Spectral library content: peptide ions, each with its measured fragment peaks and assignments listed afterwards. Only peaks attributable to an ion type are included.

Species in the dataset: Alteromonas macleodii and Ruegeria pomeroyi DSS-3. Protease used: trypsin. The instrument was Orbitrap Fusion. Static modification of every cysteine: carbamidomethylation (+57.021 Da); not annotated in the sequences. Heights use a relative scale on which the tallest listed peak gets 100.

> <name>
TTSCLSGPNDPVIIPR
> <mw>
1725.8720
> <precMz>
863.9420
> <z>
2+
175.107/5 a2;
175.120/18 y1;
185.093/8 b2-18;
185.165/9 int(VI-28);
197.129/6 int(PV);
201.124/3 int(LS);
203.102/13 b2;
213.160/2 int(VI);
230.060/2 int(SC-18);
246.128/6 int(CL-28);
248.069/17 int(SC);
255.146/6 y2-17;
272.127/10 b3-18;
272.171/79 y2;
274.123/7 int(CL);
310.214/6 int(PVI);
327.130/2 int(PND);
331.107/2 int(TSC-18);
343.145/3 int(SCL-18);
349.117/2 int(TSC);
361.154/12 int(SCL);
384.151/5 int(GPND);
385.255/50 y3;
422.170/2 a4;
423.296/2 int(PVII);
432.154/12 b4-18;
448.185/3 int(SCLS);
450.168/6 b4;
498.336/11 y4;
523.254/6 int(PNDPV);
545.239/2 b5-18;
650.285/3 b6;
694.459/100 y6;
809.493/7 y7;
1020.584/35 y9;
1077.601/49 y10;
1164.635/69 y11;
1277.718/12 y12;
1437.742/5 y13;
1524.798/6 y14
Confidence: 99%

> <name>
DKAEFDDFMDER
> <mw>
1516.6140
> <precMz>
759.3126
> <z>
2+
158.092/2 y1-17;
173.092/4 int(AE-28);
175.119/26 y1;
200.138/3 int(KA);
201.086/6 int(AE);
226.118/48 b2-18;
227.102/9 b2-17;
244.129/27 b2;
263.102/4 int(FD);
287.134/5 y2-17;
287.170/4 a3;
297.155/24 b3-18;
298.138/4 b3-17;
304.161/100 y2;
315.166/24 b3;
378.129/6 int(FDD);
402.161/3 y3-17;
416.211/3 a4;
419.188/6 y3;
426.197/5 b4-18;
444.207/10 b4;
550.231/8 y4;
573.264/2 b5-18;
591.276/5 b5;
697.295/36 y5;
701.803/6 y11^2;
706.298/4 b6;
750.310/4 p-18^2;
812.324/27 y6;
927.349/27 y7;
1074.417/47 y8;
1185.457/7 y9-18;
1203.459/41 y9;
1214.467/5 b10;
1274.496/67 y10
Confidence: 99%